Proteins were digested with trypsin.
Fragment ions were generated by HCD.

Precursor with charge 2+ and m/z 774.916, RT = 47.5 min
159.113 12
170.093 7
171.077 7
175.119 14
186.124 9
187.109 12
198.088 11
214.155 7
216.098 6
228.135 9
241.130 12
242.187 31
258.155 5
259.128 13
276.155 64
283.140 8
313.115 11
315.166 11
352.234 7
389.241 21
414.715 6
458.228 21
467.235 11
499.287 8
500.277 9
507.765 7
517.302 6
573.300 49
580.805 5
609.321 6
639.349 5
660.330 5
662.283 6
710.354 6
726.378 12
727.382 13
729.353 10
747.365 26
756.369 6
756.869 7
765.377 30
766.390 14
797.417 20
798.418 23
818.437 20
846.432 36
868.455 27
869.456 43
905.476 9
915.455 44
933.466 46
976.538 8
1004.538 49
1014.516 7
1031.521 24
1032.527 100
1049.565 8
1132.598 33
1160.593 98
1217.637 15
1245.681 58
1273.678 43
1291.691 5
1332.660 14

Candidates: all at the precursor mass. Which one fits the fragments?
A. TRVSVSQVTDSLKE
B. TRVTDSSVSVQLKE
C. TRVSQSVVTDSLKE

Choose B, TRVTDSSVSVQLKE. Number of matched b and y ions: 7 for A, 16 for B and 7 for C.

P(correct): 0.99
Peaks accounted for: 1032.53 -> b10, 1160.59 -> b11, 276.16 -> y2, 1245.68 -> a12, 573.30 -> b5, 1004.54 -> a10, 933.47 -> b9, 915.46 -> b9-H2O, 1273.68 -> b12, 846.43 -> b8, 1132.60 -> a11, 242.19 -> LK internal, 747.37 -> b7, 389.24 -> y3, 458.23 -> b9-H2O++, 818.44 -> a8, 259.13 -> y2-NH3, 159.11 -> SV-CO internal, 241.13 -> b2-NH3, 187.11 -> SV internal, 315.17 -> SVQ internal, 467.24 -> b9++, 729.35 -> b7-H2O, 905.48 -> a9, 228.14 -> VQ internal, 500.28 -> y4-NH3, 499.29 -> y4-H2O, 976.54 -> y9, 507.77 -> b10-H2O++, 1014.52 -> b10-H2O, 517.30 -> y4, 414.72 -> b8-H2O++, 258.16 -> b2, 580.81 -> b11++, 660.33 -> b6, 1291.69 -> y12